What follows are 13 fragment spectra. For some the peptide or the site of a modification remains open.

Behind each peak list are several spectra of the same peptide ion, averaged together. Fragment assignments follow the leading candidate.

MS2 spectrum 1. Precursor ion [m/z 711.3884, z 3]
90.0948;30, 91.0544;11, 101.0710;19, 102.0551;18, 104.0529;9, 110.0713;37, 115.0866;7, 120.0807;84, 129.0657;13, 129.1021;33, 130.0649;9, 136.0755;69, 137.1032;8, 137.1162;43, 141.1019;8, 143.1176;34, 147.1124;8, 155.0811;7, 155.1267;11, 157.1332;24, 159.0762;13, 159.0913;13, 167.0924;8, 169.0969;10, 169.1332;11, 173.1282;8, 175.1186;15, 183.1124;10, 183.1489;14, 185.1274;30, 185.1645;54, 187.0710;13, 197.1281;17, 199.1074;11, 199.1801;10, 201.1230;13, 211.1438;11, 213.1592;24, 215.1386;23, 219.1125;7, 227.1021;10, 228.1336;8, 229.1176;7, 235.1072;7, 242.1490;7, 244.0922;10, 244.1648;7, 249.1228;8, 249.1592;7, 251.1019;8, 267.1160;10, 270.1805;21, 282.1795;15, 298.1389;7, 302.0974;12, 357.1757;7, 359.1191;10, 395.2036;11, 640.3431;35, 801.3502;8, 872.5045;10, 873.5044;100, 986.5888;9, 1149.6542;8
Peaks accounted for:
* 102.06 = imm. E
* 120.08 = imm. F
* 136.08 = imm. Y
* 185.13 = y1+
* 185.16 = a2+
* 213.16 = b2+
* 242.15 = int(IGA)
* 244.09 = int(GAD)
* 270.18 = b3+
* 282.18 = y2+
* 302.10 = int(ADD)
* 357.18 = int(IGAD)
* 359.12 = int(GADD)
* 640.34 = y5+
* 873.50 = y7+
* 986.59 = y8+
* 1149.65 = y9+
Peptide: IVGLEIGADDYIPK[Label:13C(6)15N(2)]PFNPR[Label:13C(6)15N(4)]
P(correct): 90%
PTMs: a heavy SILAC label on K14 and a heavy SILAC label on R19
Taxon: Escherichia coli
Order not shown by the fragments: I1-V2, L4-D10, P13-K14, P15-N17

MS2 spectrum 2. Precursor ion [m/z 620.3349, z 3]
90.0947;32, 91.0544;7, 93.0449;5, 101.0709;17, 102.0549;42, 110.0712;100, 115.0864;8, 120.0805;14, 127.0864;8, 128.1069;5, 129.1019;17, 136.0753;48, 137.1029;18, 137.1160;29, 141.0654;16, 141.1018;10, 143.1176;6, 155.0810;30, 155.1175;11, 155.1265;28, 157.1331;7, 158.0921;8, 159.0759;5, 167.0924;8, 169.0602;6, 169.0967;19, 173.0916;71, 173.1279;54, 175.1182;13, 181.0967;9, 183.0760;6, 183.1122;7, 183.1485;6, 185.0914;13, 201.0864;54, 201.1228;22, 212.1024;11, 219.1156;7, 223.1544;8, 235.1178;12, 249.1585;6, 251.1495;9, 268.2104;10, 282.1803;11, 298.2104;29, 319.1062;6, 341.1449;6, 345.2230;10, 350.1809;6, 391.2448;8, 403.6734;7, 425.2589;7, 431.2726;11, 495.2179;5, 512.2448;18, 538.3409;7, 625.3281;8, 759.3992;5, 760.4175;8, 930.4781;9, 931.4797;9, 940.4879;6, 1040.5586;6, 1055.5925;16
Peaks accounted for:
* 101.07 = imm. Q
* 102.05 = imm. E
* 110.07 = imm. H
* 136.08 = imm. Y
* 137.12 = y1-H2O+
* 155.13 = y1+
* 173.09 = a2+
* 183.08 = b2-H2O+
* 201.09 = b2+
* 268.21 = y2+
* 282.18 = int(PAL)
* 431.27 = y3+
* 512.24 = int(PGQSAA)
* 1055.59 = y10+
Peptide: AEANPALHPGQSAAIYLK[Label:13C(6)15N(2)]
P(correct): 90%
PTMs: a heavy SILAC label on K18
Taxon: Escherichia coli
Order not shown by the fragments: A1-E2, A3-H8, P9-I15

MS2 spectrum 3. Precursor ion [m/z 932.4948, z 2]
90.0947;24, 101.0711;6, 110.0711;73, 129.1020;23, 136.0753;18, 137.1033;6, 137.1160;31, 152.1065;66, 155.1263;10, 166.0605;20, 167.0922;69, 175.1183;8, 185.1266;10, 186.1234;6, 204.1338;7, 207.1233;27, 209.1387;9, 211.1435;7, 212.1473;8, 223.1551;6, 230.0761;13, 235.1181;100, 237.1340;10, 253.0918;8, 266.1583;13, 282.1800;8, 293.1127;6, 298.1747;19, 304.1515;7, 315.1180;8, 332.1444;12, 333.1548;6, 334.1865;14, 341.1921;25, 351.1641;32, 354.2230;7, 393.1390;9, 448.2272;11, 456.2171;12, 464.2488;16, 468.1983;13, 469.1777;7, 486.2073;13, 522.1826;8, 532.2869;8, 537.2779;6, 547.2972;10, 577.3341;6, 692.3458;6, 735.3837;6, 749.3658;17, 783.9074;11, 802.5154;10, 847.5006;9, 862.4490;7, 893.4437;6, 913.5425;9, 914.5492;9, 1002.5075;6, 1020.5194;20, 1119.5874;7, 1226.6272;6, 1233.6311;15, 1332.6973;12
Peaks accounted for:
* 110.07 = imm. H
* 129.10 = y1-H2O+
* 186.12 = y2-H2O+
* 204.13 = y2+
* 298.17 = b2+
* 334.19 = int(PHV)
* 341.19 = y3+
* 448.23 = int(PHVN)
* 456.22 = y4+
* 532.29 = b4+
* 537.28 = y5-H2O+
* 547.30 = int(PHVNV)
* 692.35 = y6+
* 735.38 = y14++
* 749.37 = y7+
* 783.91 = y15++
* 862.45 = y8+
* 1020.52 = y10+
* 1119.59 = y11+
* 1233.63 = y12+
* 1332.70 = y13+
Peptide: TK[Crotonyl]PHVNVGTIGHVDHGK
P(correct): 99%
PTMs: crotonylation on K2
Order not shown by the fragments: T1-K2, G8-T9, H12-V13, G16-K17

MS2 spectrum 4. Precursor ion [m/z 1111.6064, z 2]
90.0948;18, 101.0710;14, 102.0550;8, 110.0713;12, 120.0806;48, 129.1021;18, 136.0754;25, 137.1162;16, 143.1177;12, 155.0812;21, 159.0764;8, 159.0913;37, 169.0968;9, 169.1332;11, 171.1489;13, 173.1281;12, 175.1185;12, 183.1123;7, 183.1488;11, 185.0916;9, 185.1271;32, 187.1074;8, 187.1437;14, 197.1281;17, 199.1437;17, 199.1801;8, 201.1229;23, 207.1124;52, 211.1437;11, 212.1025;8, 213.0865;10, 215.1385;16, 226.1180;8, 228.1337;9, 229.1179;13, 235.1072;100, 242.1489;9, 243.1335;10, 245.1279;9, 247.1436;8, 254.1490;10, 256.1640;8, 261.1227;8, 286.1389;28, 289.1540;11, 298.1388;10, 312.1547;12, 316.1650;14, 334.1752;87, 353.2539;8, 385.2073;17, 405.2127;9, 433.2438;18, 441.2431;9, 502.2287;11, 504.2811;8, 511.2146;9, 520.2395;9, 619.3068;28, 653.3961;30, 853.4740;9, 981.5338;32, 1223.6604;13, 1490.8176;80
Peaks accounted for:
* 102.06 = imm. E
* 120.08 = imm. F
* 155.08 = int(PG)
* 171.15 = int(VV-CO)
* 183.15 = int(IP-CO)
* 185.13 = y1+
* 199.14 = int(VV)
* 201.12 = int(DI-CO)
* 207.11 = a2+
* 211.14 = int(IP)
* 215.14 = int(IE-CO)
* 228.13 = int(GLG)
* 229.12 = int(DI)
* 235.11 = b2+
* 242.15 = int(AGL)
* 243.13 = int(IE)
* 247.14 = int(FV)
* 286.14 = int(VAD)
* 316.17 = b3-H2O+
* 334.18 = b3+
* 385.21 = int(VVAD)
* 433.24 = b4+
* 504.28 = b5+
* 619.31 = b6+
* 653.40 = y7+
* 853.47 = y9+
* 981.53 = y11+
* 1223.66 = y13+
* 1490.82 = y16+
Peptide: SFVVADIPGLIEGAAEGAGLGIR[Label:13C(6)15N(4)]
P(correct): 99%
PTMs: a heavy SILAC label on R23
Taxon: Escherichia coli
Order not shown by the fragments: S1-F2, P8-L10, I11-E12, G13-A14, A15-E16, G17-I22

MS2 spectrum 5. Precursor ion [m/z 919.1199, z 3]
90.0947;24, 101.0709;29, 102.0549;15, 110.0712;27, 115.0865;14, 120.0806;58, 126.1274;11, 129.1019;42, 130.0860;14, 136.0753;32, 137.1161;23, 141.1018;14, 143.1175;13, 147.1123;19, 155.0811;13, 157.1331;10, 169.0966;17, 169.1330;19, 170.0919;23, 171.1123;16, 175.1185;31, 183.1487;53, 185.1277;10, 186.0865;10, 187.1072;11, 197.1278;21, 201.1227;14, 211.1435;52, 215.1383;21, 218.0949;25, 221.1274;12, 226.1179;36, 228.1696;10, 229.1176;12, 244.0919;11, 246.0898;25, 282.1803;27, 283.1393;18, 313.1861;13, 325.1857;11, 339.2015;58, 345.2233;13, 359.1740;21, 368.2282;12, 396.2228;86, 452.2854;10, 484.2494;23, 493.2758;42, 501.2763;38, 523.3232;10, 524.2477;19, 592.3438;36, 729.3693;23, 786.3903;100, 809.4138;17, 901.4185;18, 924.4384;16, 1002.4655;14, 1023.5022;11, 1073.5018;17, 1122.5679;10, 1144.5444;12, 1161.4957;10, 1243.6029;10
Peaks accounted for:
* 101.07 = imm. Q
* 185.13 = y1+
* 218.09 = a2+
* 246.09 = b2+
* 359.17 = b3+
* 396.22 = y3-H2O+
* 493.28 = y4-H2O+
* 901.42 = b9-NH3+
* 1161.50 = b12+
Peptide: NMITGAAQMDGAILVVAATDGPM[Oxidation]PQTR[Label:13C(6)15N(4)]
P(correct): 55%
Not ruled out: QLTTMKEEHYRADTLDITFDVTK, 15%

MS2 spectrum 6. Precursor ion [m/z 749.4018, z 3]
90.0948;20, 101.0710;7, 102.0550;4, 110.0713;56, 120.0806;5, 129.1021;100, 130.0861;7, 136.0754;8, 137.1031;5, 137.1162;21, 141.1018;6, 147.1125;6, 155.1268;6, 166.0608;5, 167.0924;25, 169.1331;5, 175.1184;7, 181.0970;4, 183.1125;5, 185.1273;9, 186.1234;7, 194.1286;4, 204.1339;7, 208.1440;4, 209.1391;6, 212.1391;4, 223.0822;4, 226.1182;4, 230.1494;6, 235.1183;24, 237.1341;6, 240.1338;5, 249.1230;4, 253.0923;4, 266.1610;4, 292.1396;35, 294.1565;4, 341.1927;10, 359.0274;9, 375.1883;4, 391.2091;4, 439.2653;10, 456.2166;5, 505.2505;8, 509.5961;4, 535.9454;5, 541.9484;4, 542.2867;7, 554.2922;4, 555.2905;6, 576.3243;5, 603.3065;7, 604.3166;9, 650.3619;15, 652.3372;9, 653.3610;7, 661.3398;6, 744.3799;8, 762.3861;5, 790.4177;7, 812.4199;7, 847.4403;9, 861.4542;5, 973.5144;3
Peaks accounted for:
* 102.06 = imm. E
* 110.07 = imm. H
* 120.08 = imm. F
* 129.10 = y1-H2O+
* 130.09 = y1-NH3+
* 147.11 = y1+
* 186.12 = y2-H2O+
* 204.13 = y2+
* 249.12 = a2+
* 341.19 = y3+
* 375.19 = y7++
* 456.22 = y4+
* 555.29 = y5+
Peptide: FER[Label:13C(6)15N(4)]TK[Label:13C(6)15N(2)]PHVNVGTIGHVDHGK
P(correct): 90%
PTMs: a heavy SILAC label on R3 and a heavy SILAC label on K5
Order not shown by the fragments: F1-I13, G14-H15

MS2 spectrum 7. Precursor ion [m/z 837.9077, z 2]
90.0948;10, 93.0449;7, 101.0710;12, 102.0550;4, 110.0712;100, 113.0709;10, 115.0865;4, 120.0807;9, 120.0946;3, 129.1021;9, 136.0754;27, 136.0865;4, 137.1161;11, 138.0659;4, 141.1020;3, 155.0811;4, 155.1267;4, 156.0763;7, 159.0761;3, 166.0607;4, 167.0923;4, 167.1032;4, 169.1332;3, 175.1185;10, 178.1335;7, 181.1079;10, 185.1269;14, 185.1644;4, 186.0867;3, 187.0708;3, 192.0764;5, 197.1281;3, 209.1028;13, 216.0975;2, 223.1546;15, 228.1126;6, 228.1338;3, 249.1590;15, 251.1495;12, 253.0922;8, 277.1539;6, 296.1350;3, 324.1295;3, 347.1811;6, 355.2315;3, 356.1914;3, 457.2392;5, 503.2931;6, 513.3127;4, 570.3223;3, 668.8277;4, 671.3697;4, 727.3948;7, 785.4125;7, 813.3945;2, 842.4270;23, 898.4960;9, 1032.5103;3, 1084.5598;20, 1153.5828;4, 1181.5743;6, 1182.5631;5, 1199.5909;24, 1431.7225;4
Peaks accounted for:
* 102.06 = imm. E
* 110.07 = imm. H
* 136.08 = imm. Y
* 175.12 = y1+
* 249.16 = a2+
* 277.15 = b2+
* 324.13 = int(AHN[Deamidated])
* 347.18 = y3+
Peptide: YLAHN[Deamidated]GEINTITGN[Deamidated]R
P(correct): 25%
Not ruled out: YLAHN[Deamidated]GEINTITGNR[Deamidated], 15%; YLAHNGEIN[Deamidated]TITGNR[Deamidated], 5%; YLAHN[Deamidated]GEIN[Deamidated]TITGNR, 5%

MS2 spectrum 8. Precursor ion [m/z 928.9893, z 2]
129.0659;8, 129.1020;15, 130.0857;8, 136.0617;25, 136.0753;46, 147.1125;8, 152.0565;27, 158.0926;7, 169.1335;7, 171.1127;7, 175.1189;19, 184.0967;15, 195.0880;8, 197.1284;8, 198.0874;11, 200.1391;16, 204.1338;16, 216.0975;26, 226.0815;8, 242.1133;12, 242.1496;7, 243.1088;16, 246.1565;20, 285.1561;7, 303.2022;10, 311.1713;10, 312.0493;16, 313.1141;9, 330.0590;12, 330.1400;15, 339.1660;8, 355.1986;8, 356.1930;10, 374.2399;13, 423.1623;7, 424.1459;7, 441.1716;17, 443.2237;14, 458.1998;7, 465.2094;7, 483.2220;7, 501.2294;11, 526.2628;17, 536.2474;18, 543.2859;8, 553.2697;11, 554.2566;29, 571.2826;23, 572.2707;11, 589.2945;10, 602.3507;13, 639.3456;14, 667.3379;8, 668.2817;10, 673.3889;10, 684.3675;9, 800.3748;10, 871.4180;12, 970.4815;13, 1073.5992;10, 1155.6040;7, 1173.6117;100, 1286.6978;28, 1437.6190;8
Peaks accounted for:
* 129.07 = b2+
* 129.10 = y1-H2O+
* 130.09 = y1-NH3+
* 147.11 = y1+
* 171.11 = int(AV)
* 198.09 = b3-H2O+
* 204.13 = y2+
* 216.10 = b3+
* 243.11 = int(QN)
* 303.20 = y3+
* 330.14 = int(SQN)
* 356.19 = int(QNI)
* 374.24 = y4+
* 441.17 = b5-NH3+
* 443.22 = int(SQNI)
* 458.20 = b5+
* 501.23 = int(PSSTGA)
* 543.29 = a6+
* 553.27 = b6-H2O+
* 554.26 = b6-NH3+
* 571.28 = b6+
* 602.35 = y5+
* 667.34 = b7-NH3+
* 673.39 = y6+
* 684.37 = b7+
* 1155.60 = y12-H2O+
* 1173.61 = y12+
* 1286.70 = y13+
Peptide: GASQNIIPSSTGAAK[Succinyl]AVGK
P(correct): 98%
PTMs: succinylation on K15
Taxon: Escherichia coli
Order not shown by the fragments: G1-A2, Q4-N5, P8-A13

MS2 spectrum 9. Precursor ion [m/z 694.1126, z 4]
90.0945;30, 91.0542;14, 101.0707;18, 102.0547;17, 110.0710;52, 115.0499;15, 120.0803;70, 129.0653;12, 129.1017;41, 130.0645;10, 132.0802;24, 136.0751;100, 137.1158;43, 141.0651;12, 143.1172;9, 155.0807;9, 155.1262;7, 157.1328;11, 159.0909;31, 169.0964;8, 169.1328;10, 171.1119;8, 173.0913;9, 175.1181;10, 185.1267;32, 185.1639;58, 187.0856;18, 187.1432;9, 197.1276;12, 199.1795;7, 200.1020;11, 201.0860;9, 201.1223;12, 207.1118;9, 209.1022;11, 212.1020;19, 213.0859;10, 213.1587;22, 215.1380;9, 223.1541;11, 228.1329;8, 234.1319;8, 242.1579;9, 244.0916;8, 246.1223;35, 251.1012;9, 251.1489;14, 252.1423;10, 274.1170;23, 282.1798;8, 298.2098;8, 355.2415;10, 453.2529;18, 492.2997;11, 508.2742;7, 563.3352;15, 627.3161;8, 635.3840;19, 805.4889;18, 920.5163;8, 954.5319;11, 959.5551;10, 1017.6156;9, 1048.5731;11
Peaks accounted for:
* 102.05 = imm. E
* 110.07 = imm. H
* 136.08 = imm. Y
* 137.12 = y1-H2O+
* 155.13 = y1+
* 159.09 = imm. W
* 185.16 = a2+
* 213.16 = b2+
* 242.16 = y2+
* 298.21 = int(LIA)
* 355.24 = y3+
* 492.30 = y4+
* 563.34 = y5+
* 1017.62 = y9+
Peptide: LVSWYDNETGYSNKVLDLIAHISK[Label:13C(6)15N(2)]
P(correct): 90%
PTMs: a heavy SILAC label on K24
Taxon: Escherichia coli
Order not shown by the fragments: L1-V2, S3-V15, L16-I19

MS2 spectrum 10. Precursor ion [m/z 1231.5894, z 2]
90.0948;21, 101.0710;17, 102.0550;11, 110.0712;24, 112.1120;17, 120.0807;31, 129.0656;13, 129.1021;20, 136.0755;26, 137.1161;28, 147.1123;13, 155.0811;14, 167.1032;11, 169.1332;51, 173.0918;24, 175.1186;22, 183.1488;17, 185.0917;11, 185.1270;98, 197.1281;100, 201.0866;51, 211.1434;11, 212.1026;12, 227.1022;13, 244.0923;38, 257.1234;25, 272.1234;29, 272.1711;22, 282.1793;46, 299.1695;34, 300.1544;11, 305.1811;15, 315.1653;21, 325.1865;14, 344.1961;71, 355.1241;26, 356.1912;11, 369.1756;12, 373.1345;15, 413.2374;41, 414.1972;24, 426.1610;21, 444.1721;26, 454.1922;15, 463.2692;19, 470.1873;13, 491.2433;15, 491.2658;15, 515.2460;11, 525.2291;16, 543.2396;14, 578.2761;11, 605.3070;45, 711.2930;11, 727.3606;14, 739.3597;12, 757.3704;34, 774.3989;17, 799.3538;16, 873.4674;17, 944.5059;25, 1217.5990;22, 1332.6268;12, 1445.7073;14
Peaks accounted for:
* 102.06 = imm. E
* 129.10 = y1-H2O+
* 147.11 = y1+
* 173.09 = a2+
* 201.09 = b2+
* 272.12 = b3+
* 305.18 = y3+
* 426.16 = b5-H2O+
* 444.17 = b5+
* 491.24 = y5+
* 515.25 = a6+
* 525.23 = b6-H2O+
* 543.24 = b6+
* 578.28 = y6+
* 711.29 = b8-NH3+
* 799.35 = b9+
Peptide: AEAGDVANAILDGTDAVM[Carbamidomethyl]LSGESAK
P(correct): 80%

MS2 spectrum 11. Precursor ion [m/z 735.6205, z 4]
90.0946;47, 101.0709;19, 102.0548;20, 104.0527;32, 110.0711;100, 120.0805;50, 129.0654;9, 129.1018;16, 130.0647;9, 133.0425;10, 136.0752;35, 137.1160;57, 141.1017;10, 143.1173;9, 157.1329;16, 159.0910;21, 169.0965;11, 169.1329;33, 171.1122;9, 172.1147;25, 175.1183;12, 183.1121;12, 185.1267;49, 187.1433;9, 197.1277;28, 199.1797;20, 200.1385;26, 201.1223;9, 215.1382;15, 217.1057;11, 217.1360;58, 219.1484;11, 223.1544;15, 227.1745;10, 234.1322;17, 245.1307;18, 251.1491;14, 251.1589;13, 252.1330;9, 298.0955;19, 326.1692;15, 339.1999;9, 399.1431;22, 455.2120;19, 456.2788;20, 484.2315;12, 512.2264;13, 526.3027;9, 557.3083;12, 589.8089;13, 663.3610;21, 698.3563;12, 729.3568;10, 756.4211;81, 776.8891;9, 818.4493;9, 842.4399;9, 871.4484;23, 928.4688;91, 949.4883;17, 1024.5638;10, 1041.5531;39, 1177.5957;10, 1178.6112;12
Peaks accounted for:
* 102.05 = imm. E
* 104.05 = imm. M
* 110.07 = imm. H
* 217.14 = a2+
* 245.13 = b2+
Peptide: MLNK[Carboxymethyl]PVEELNIITC[Carboxymethyl]HLGNGGSVSAIR[Carboxymethyl]
P(correct): 60%
Not ruled out: PFMVADALADFSRDEHLMSLKYVAGR, 5%

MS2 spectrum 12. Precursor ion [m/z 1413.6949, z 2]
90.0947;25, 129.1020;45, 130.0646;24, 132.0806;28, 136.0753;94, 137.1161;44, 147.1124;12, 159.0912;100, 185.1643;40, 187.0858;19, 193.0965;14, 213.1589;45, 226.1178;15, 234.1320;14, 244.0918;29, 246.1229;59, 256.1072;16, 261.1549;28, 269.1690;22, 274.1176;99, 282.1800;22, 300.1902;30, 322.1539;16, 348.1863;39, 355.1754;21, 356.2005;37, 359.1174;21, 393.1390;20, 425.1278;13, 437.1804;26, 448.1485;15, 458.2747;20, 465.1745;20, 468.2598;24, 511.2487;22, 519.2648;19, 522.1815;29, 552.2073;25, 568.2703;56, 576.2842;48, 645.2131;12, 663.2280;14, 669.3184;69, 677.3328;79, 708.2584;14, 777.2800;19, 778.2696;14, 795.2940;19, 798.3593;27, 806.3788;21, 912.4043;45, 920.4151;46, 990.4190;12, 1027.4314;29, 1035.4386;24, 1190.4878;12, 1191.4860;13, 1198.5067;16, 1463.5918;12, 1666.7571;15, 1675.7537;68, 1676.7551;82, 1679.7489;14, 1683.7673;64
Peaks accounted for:
* 129.10 = y1-H2O+
* 136.08 = imm. Y
* 147.11 = y1+
* 159.09 = imm. W
* 261.15 = y2+
* 282.18 = int(LVS-H2O)
* 300.19 = int(LVS)
* 348.19 = y3+
* 359.12 = int(DNE)
* 393.14 = int(YDN)
* 437.18 = int(SWY)
* 465.17 = int(WYD)
* 511.25 = y4+
* 522.18 = int(YDNE)
* 552.21 = int(SWYD)
* 568.27 = y5+
* 669.32 = y6+
* 798.36 = y7+
* 912.40 = y8+
* 1027.43 = y9+
* 1190.49 = y10+
* 1191.49 = y10+ isotope
* 1463.59 = y12+
* 1675.75 = y14+
* 1676.76 = y14+ isotope
Peptide: AGIALNDNFVK[Label:13C(6)15N(2)]LVSWYDNETGYSNK
P(correct): 99%
PTMs: a heavy SILAC label on K11
Taxon: Escherichia coli
Order not shown by the fragments: A1-K11, L12-V13, S14-W15

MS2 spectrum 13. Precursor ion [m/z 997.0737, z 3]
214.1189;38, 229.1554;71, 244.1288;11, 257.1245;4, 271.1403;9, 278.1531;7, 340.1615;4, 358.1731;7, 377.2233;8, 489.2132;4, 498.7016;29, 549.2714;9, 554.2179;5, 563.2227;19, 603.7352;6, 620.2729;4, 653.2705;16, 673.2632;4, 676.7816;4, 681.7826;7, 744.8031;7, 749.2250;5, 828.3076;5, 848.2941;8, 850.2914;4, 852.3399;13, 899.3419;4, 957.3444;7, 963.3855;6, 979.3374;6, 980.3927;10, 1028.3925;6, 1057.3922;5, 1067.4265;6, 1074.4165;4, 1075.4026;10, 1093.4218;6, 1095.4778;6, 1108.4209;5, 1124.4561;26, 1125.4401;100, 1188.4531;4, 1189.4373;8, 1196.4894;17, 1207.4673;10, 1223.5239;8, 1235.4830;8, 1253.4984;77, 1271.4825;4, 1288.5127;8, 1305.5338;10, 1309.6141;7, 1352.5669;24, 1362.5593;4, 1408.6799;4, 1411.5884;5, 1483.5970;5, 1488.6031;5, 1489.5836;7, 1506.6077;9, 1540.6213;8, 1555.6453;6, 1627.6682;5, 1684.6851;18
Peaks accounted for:
* 214.12 = b2+
* 244.13 = int(VGS)
* 271.14 = b3+
* 278.15 = y2+
* 340.16 = b4-H2O+
* 358.17 = b4+
* 377.22 = y3+
* 549.27 = y5+
* 554.22 = y8-H2O++
* 563.22 = y8++
* 620.27 = b6+
* 676.78 = y11++
* 749.23 = int(PAC[Glutathione]GD)
* 848.29 = int(PAC[Glutathione]GDV)
* 957.34 = y6+
* 963.39 = b9+
* 1028.39 = y7+
* 1074.42 = b10-H2O+
* 1075.40 = b10-NH3+
* 1108.42 = y8-NH3+
* 1125.44 = y8+
* 1188.45 = b11-H2O+
* 1189.44 = b11-NH3+
* 1196.49 = y9+
* 1235.48 = y10-H2O+
* 1253.50 = y10+
* 1288.51 = b12-NH3+
* 1305.53 = b12+
* 1352.57 = y11+
* 1362.56 = b13+
* 1483.60 = y12+
* 1488.60 = b15-H2O+
* 1489.58 = b15-NH3+
* 1506.61 = b15+
* 1540.62 = y13+
* 1627.67 = y14+
* 1684.69 = y15+
Peptide: NVGSFDNNDENVGSGMVGAPAC[Glutathione]GDVMK
P(correct): 99%
PTMs: glutathionylation on C22
Taxon: Escherichia coli
Order not shown by the fragments: N1-V2, F5-D6, N7-D9, E10-V12, G23-D24, M26-K27

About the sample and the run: The sample analysed here came from Escherichia coli. The data were collected using HCD fragmentation.